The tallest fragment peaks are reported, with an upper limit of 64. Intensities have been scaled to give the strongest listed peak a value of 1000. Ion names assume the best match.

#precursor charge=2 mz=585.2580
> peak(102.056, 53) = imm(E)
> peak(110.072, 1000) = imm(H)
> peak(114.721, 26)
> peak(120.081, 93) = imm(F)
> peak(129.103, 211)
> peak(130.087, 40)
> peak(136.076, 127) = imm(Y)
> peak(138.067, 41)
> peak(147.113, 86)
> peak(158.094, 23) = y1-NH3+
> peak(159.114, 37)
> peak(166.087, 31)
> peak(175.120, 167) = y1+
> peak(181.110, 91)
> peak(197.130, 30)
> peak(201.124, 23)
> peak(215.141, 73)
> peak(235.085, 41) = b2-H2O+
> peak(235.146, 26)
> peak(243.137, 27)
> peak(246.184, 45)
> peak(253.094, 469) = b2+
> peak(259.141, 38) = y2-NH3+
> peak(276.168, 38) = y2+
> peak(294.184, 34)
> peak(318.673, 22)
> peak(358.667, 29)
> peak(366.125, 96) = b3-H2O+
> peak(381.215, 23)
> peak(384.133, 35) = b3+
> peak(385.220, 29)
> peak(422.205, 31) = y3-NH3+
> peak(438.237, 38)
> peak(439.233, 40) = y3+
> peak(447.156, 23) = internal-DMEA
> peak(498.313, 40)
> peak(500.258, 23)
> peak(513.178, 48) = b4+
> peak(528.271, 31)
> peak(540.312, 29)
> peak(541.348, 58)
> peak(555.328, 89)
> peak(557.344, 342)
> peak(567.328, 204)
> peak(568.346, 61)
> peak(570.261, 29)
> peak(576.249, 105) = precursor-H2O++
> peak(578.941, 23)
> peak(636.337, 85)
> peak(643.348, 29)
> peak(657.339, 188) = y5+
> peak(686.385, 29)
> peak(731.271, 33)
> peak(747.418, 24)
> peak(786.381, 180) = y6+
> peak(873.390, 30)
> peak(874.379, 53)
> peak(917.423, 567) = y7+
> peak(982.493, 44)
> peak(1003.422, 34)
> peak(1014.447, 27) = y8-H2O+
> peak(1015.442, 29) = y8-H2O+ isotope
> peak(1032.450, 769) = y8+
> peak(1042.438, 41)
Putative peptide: HDMEAFYTR
Match probability: 99%
Next best: n/a
Formula: C51H72N14O16S
Theoretical neutral mass: 1168.4971 Da
Matched intensity: 65%
Bond coverage: 7 of 8
Protein: Dephospho-CoA kinase (coaE, Q72DA5)
Residues: 415-423
Species: Nitratidesulfovibrio vulgaris
Observed mass: 1168.501 Da

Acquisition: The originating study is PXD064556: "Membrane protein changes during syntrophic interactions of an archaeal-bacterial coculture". The study covers Nitratidesulfovibrio vulgaris str. Hildenborough and Methanococcus maripaludis S2. The study examines how membrane proteins change when the methanogenic archaeon Methanococcus maripaludis grows in syntrophic coculture with the bacterium Desulfovibrio vulgaris. Monocultures of each partner and cocultures were grown anaerobically in CCMA medium to stationary phase, in 5 biological replicates each, and analysed by label-free proteomics. Recorded for this sample: material: whole cells; medium: CCMA medium, anaerobic, 37 °C; time: stationary phase. The proteins were cleaved with trypsin. Tandem mass spectra were obtained on Orbitrap Exploris 480 by means of HCD fragmentation.